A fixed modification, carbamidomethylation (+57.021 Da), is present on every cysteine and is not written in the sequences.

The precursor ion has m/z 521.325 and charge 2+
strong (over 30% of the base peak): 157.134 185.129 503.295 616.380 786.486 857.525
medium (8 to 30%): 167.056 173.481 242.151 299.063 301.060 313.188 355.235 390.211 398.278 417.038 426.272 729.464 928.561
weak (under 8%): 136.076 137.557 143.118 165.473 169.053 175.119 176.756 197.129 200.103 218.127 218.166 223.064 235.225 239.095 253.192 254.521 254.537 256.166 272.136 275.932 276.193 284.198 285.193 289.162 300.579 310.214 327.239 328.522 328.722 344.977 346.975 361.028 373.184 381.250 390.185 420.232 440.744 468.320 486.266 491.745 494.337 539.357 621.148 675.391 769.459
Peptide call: LAAGLLLTNR - very high, 99%
Mods: none
Theoretical neutral mass: 1040.6342 Da
Bonds covered: 9 of 9
Observed mass: 1040.635 Da
Ion assignments: 175.12: y1+, 289.16: y2+, 390.21: y3+, 503.30: y4+, 616.38: y5+, 729.46: y6+, 786.49: y7+, 857.53: y8+, 928.56: y9+, 185.13: b2+, 256.17: b3+, 313.19: b4+, 426.27: b5+, 539.36: b6+, 272.14: y2-NH3+, 373.18: y3-NH3+, 486.27: y4-NH3+, 769.46: y7-NH3+, 157.13: a2+, 285.19: a4+, 398.28: a5+, 200.10: internal AAG, 242.15: internal AGL, 284.20: internal GLL, 355.24: internal AGLL

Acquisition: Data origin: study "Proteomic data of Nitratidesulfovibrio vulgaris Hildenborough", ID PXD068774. The sample material stems from Nitratidesulfovibrio vulgaris str. Hildenborough. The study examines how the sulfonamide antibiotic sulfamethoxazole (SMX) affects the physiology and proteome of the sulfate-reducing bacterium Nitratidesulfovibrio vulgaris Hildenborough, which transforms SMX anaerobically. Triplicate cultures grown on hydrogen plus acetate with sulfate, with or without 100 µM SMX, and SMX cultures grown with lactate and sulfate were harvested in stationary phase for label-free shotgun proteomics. Sample details: strain: Hildenborough DSM 644; material: whole cell pellet; treatment: no sulfamethoxazole; dose: 0 µM; medium: hydrogen, acetate, sulfate; time: day 31, late stationary phase; extract: tryptic digest of crude extract. The protease here was trypsin. Spectra were recorded on Orbitrap Fusion using HCD fragmentation.